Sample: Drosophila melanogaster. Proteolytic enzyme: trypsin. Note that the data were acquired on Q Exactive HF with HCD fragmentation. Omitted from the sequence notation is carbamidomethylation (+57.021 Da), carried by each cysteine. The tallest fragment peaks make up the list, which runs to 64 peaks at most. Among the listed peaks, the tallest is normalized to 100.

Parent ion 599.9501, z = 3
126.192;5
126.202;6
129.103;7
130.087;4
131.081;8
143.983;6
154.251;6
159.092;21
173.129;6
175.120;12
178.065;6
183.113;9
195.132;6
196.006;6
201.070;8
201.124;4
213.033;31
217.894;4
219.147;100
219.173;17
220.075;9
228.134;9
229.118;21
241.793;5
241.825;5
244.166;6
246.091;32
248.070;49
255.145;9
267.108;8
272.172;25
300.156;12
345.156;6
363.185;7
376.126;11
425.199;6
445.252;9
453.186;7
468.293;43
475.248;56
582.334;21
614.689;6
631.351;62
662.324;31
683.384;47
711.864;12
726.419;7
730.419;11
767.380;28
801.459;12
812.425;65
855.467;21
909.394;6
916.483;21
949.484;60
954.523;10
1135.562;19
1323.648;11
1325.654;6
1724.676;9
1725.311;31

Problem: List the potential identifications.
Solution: SCQVSTWHETNPVPR (prob. 0.99)

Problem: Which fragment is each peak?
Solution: 159.092 (Imm-W), 175.120 (y_1), 220.075 (a_2), 228.134 (int(QV)), 248.070 (b_2), 255.145 (y_2-NH3), 267.108 (int(HE)), 272.172 (y_2), 376.126 (b_3), 453.186 (int(WHE)), 468.293 (y_4), 475.248 (y_8++), 582.334 (y_5), 662.324 (y_11++), 683.384 (y_6), 711.864 (y_12++), 767.380 (y_13-NH3++), 812.425 (y_7), 949.484 (y_8), 1135.562 (y_9), 1323.648 (y_11)

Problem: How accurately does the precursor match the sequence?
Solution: The calculated m/z comes out at 599.9494, for an error of +1.1 ppm.

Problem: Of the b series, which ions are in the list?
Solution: b2 and b3.

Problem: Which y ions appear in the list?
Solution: y1, y2, y4, y5, y6, y7, y8, y9, y11 and y12.